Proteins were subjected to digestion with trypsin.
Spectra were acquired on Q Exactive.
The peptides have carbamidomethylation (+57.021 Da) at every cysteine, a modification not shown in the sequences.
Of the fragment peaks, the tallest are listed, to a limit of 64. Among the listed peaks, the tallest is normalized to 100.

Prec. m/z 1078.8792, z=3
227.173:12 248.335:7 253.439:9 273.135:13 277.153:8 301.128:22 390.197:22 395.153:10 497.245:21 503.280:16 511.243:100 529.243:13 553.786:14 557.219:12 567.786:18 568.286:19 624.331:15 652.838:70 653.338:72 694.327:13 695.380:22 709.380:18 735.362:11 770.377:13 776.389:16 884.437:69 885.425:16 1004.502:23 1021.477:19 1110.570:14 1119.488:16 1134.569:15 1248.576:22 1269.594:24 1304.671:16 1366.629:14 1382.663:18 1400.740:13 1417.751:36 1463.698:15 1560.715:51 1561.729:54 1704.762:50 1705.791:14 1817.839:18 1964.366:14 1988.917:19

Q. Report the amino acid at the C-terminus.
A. K = lysine.

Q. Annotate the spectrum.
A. [(390.20, "y3+ +NEK"), (503.28, "y4+ +I"), (776.39, "y6+ +CI"), (1004.50, "y8+ +LD"), (1248.58, "y10+ +ED"), (1560.72, "y13+ +PSQ"), (1704.76, "y15+ +GS"), (1817.84, "y16+ +L"), (301.13, "b2+ +HY"), (529.24, "b4+ +LD"), (770.38, "b6+ +QL"), (1021.48, "b8+ +NH"), (511.24, "b8++"), (1134.57, "b9+ +I"), (567.79, "b9++"), (624.33, "b10++ +L"), (1304.67, "b11+ +G"), (652.84, "b11++"), (1417.75, "b12+ +I"), (709.38, "b12++"), (1400.74, "b12-NH3+"), (273.14, "a2+"), (227.17, "IL internal"), (277.15, "YL internal"), (557.22, "PSQED internal"), (568.29, "b9++ isotope"), (653.34, "b11++ isotope"), (1561.73, "y13+ isotope")]

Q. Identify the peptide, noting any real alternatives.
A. HYLDQLNHILGILGSPSQEDLDCIINEK (99%)

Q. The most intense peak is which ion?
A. The ion b8++ accounts for m/z 511.243: the first 8 residues (HYLDQLNH), charge 2+.

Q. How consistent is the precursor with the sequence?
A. The error is +4.0 ppm relative to the theoretical m/z of 1078.8748.